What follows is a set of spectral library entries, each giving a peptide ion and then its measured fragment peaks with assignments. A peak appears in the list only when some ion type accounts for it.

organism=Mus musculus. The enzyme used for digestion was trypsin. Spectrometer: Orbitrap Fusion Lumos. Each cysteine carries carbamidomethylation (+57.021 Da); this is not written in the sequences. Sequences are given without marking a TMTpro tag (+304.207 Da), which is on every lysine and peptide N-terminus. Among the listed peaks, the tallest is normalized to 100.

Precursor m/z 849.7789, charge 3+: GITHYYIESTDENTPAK
110.07=61 "H immonium"; 136.08=18 "Y immonium"; 305.22=12 "tag ion"; 348.21=13 "b4-H2O^2+"; 357.22=100 "b4^2+"
438.75=47 "b5^2+"; 451.32=43 "y1"; 475.32=16 "b2"; 520.28=32 "b6^2+"; 522.36=21 "y2"
576.37=53 "b3"; 619.41=68 "y3"; 695.42=10 "b4-H2O"; 713.43=35 "b4"; 720.46=11 "y4"
Confidence: confident, 99%